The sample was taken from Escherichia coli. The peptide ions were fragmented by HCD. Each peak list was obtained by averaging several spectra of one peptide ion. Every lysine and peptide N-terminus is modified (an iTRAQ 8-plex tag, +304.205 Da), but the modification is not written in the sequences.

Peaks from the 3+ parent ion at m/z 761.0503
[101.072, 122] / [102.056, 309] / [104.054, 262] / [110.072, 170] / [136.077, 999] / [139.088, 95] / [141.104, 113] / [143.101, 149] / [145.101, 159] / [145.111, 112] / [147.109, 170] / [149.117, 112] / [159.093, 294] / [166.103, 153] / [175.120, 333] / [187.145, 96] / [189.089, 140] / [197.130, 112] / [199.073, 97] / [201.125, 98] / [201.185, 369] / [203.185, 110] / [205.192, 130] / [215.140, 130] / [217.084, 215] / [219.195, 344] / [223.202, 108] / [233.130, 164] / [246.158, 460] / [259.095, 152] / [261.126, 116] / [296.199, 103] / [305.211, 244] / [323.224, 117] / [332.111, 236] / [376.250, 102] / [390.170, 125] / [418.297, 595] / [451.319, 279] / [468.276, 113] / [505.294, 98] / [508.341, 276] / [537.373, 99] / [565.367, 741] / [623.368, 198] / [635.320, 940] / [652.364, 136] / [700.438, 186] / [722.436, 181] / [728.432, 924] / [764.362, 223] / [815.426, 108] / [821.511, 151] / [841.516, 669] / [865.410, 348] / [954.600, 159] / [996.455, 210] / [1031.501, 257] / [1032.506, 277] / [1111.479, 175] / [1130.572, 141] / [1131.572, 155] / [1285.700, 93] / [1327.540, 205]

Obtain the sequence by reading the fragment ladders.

Neutral mass 2280.129 Da (precursor m/z 761.0503, 3+).

The y series is read from the C-terminus and starts from water plus a proton (19.018):
y1 175.120: +156.102 = R
y2 246.158: +71.038 = A
y(n) 635.320: +389.162 = a gap, not read here
y(n) 764.362: +129.042 = E
y(n) 865.410: +101.048 = T
y(n) 996.455: +131.045 = M
y(n) 1111.479: +115.024 = D
y(n) 1327.540: +216.061 = perhaps D + T, or E + S (order unknown)
MH+ exceeds the last y ion by 953.60, corresponding to a gap, not read here

Take a proton (1.007) as the start and read the b series from the N-terminus:
b1 418.297: +417.290 = L/I with the terminal +304.21
b2 565.367: +147.070 = F
b3 728.432: +163.065 = Y
b4 841.516: +113.084 = L/I
b5 954.600: +113.084 = L/I
b(n) 1285.700: +331.100 = a gap, not read here

Sequence with mass gaps: LFYLL<gap 216.061>DMTE<gap 389.162>AR. Read L as L or I.

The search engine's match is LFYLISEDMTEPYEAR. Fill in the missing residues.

216.061 Da is SE, whose residues add up to 216.075.
389.162 Da is PYE, whose residues add up to 389.159.
Total: 2280.129 Da calculated, 2280.129 Da from the precursor.

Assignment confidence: 0.99
What each peak is:
immonium Y 136.08
y(5) 635.32
b(3) 728.43
b(2) 565.37
b(4) 841.52
b(1) 418.30
y(2) 246.16
y(7) 865.41
y(1) 175.12
immonium E 102.06
immonium M 104.05
intact tag 305.21
int SED 332.11
y(6) 764.36
int SE 217.08
y(8) 996.46
y(11) 1327.54
a(3) 700.44
y(9) 1111.48
b(5) 954.60
int SE-CO 189.09
int EPY 390.17
y(4)-NH3 2+ 261.13
a(2) 537.37
int IS 201.13
int SE-H2O 199.07
b(8) 1285.70